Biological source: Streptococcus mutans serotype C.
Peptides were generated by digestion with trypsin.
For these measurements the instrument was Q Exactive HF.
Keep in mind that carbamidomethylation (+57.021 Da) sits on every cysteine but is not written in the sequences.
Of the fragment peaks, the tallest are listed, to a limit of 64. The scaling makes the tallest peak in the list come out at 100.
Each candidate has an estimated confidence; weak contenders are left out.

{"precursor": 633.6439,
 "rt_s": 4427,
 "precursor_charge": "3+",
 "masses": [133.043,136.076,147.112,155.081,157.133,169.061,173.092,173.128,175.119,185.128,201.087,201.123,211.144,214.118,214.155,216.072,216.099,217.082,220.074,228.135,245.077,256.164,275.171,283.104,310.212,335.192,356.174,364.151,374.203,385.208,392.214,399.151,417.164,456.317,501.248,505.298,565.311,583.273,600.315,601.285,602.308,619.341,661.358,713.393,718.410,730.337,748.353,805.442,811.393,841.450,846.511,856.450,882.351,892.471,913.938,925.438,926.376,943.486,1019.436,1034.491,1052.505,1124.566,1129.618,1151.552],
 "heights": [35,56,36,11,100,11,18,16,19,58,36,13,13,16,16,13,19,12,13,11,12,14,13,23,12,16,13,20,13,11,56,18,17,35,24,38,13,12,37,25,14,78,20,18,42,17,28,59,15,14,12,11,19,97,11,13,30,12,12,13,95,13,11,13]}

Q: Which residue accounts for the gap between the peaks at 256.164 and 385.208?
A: They sit 129.044 apart, and that matches glutamate (E) (residue mass 129.043).

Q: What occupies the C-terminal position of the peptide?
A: That is lysine (K).

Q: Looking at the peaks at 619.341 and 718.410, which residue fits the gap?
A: Delta = 99.069; match: valine (V) (residue mass 99.068).

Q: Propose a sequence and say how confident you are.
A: {"ALAETDFVCSSVNIGSTK": 0.99}

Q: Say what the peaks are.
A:
C(cam) immonium	133.043
y1	147.112
a2	157.133
int. AE-CO	173.092
b2	185.128
int. AE	201.087
int. VN	214.118
int. TD	217.082
int. NI	228.135
b3	256.164
y3	335.192
int. TDF	364.151
y4-H2O	374.203
b4	385.208
y4	392.214
int. AETD	417.164
y5	505.298
b6-H2O	583.273
b6	601.285
y6-NH3	602.308
y6	619.341
y7	718.410
b7-H2O	730.337
b7	748.353
y8	805.442
y9	892.471
y10-H2O	1034.491
y10	1052.505

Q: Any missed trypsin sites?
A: None were missed.

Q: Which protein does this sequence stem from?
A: UPF0210 protein SMU_73 (SMU_73, Q8DWH7), residues 136 to 153.